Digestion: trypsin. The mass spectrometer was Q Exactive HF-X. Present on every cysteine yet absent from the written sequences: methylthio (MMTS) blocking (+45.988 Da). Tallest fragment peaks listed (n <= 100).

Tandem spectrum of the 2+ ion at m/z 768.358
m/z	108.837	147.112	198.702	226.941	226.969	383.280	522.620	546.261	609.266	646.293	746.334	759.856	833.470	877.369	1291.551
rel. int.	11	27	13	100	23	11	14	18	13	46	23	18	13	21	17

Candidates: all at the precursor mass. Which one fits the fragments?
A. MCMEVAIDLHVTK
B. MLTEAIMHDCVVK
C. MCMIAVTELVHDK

B, MLTEAIMHDCVVK. Matches among the b and y ions: 1 for A, 6 for B and 1 for C.

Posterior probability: 99%
Fragment matches: y(1) = 147.112, b(5) = 546.261, y(5) = 609.266, y(11)^2 = 646.293, y(6) = 746.334, precursor-NH3^2 = 759.856, y(7) = 877.369